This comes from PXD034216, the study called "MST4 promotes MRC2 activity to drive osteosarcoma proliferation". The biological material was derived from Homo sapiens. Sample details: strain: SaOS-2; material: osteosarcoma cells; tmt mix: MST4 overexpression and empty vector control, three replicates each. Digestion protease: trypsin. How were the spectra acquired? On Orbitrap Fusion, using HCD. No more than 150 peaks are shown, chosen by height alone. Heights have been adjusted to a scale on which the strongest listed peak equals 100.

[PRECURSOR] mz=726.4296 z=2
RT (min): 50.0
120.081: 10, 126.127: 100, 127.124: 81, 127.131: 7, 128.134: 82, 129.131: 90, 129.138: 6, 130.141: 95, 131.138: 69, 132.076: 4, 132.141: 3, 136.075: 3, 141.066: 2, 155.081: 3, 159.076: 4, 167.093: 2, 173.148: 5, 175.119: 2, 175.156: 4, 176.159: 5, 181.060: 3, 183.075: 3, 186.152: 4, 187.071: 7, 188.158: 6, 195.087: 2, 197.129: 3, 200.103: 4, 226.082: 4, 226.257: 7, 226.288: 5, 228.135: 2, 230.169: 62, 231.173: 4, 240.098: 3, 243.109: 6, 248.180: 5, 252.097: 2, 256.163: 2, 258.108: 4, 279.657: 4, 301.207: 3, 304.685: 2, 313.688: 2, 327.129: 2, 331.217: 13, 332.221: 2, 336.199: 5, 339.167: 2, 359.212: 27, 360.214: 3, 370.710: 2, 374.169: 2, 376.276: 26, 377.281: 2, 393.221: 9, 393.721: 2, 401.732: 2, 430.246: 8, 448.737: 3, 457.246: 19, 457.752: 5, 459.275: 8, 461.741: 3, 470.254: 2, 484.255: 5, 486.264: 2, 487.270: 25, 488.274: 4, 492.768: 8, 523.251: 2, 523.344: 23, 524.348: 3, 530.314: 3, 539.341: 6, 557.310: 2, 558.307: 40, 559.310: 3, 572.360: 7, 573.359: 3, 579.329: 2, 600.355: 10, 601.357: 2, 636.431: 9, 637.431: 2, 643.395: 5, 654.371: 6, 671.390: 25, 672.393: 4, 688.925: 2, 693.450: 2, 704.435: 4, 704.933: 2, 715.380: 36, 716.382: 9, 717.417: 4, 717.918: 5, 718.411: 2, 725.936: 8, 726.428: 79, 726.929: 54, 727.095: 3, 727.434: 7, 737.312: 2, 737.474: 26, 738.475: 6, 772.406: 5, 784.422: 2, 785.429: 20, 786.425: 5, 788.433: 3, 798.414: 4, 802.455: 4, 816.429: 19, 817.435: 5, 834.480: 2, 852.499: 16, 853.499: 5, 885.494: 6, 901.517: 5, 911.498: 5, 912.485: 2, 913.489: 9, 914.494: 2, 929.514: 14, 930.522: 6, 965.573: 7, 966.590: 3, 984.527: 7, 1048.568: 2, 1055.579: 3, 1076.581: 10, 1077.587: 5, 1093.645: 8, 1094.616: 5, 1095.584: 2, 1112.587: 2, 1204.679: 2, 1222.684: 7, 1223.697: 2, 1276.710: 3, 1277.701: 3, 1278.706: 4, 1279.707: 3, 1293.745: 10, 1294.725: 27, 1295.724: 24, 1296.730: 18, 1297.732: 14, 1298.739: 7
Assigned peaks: {"376.276": "y1 +K[TMT6plex]", "523.344": "y2 +F", "636.431": "y3 +L", "737.474": "y4 +T", "852.499": "y5 +D", "1093.645": "y7 +QI", "359.212": "b1 +[TMT6plex]-E", "487.270": "b2 +Q", "600.355": "b3 +I", "715.380": "b4 +D", "816.429": "b5 +T", "929.514": "b6 +L", "1076.581": "b7 +F", "798.414": "b5-H2O", "911.498": "b6-H2O", "912.485": "b6-NH3", "331.217": "a1", "459.275": "a2", "572.360": "a3", "788.433": "a5", "901.517": "a6", "717.417": "p-H2O++", "717.918": "p-NH3++", "726.428": "p++", "120.081": "immonium F", "230.169": "tag ion", "126.127": "tag reporter", "127.124": "tag reporter", "127.131": "tag reporter", "128.134": "tag reporter", "129.131": "tag reporter", "129.138": "tag reporter", "130.141": "tag reporter", "131.138": "tag reporter", "132.141": "tag reporter 13C", "231.173": "tag ion 13C", "332.221": "a1 13C", "360.214": "b1 13C", "377.281": "y1 13C", "488.274": "b2 13C", "524.348": "y2 13C", "573.359": "a3 13C", "601.357": "b3 13C", "637.431": "y3 13C", "716.382": "b4 13C", "726.929": "p++ 13C", "727.434": "p++ 13C2", "738.475": "y4 13C", "817.435": "b5 13C", "853.499": "y5 13C", "930.522": "b6 13C", "1077.587": "b7 13C"}
Proposed sequence: [TMT6plex]-EQIDTLFK[TMT6plex]
How sure: confident
Runners-up: none in contention
Modifications: a TMT 6/10/11-plex tag on the N-terminus and a TMT 6/10/11-plex tag on K8
Calculated monoisotopic mass: 1450.8437 Da
Precursor mass error: +0.6 ppm
Share of listed intensity explained: 68%
Backbone bonds with an ion: 7 of 7
Protein match: CCAAT/enhancer-binding protein zeta (CEBPZ, Q03701)
Residues: 506-513
Stretches of unproven order: none